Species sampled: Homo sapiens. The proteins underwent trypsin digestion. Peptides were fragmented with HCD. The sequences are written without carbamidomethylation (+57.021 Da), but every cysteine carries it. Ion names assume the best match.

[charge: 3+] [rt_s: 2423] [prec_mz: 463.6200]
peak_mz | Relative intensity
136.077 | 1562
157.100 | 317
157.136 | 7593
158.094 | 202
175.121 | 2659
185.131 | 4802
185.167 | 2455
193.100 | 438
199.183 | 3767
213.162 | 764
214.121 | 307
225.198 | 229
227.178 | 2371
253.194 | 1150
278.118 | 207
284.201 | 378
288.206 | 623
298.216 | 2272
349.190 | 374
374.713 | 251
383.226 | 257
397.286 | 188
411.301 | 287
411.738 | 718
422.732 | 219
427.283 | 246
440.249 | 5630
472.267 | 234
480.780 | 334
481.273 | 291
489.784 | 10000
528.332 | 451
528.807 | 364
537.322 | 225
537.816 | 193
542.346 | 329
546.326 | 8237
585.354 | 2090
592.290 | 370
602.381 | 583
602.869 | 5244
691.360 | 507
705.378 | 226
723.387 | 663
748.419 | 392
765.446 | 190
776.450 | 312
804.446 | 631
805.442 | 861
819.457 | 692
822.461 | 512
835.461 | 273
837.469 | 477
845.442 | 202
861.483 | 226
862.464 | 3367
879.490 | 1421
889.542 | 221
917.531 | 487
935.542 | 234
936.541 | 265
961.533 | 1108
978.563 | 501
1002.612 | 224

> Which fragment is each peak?
175.121 [y1 +R]; 288.206 [y2 +L]; 602.381 [y5 +GTR]; 765.446 [y6 +Y]; 383.226 [y6++]; 822.461 [y7 +G]; 411.738 [y7++]; 879.490 [y8 +G]; 440.249 [y8++]; 978.563 [y9 +V]; 489.784 [y9++]; 546.326 [y10++ +L]; 602.869 [y11++ +I]; 185.131 [b2 +AL]; 298.216 [b3 +I]; 411.301 [b4 +L]; 158.094 [y1-NH3]; 427.283 [y3-NH3]; 528.332 [y4-NH3]; 585.354 [y5-NH3]; 748.419 [y6-NH3]; 374.713 [y6-NH3++]; 805.442 [y7-NH3]; 861.483 [y8-H2O]; 862.464 [y8-NH3]; 961.533 [y9-NH3]; 480.780 [y9-H2O++]; 481.273 [y9-NH3++]; 537.322 [y10-H2O++]; 537.816 [y10-NH3++]; 157.136 [a2]; 157.100 [internal VG]; 185.167 [internal LV-CO]; 199.183 [internal LI-CO]; 213.162 [internal LV]; 214.121 [internal VGG]; 227.178 [internal LI]; 278.118 [internal GGY]; 136.077 [Imm-Y]

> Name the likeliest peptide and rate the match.
ALILVGGYGTRLR
Match confidence: 99%

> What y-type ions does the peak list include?
y1, y2, y5, y6, y7, y8, y9, y10 and y11.

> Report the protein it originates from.
Mannose-1-phosphate guanylyltransferase catalytic subunit beta (GMPPB, Q9Y5P6), residues 3 to 15.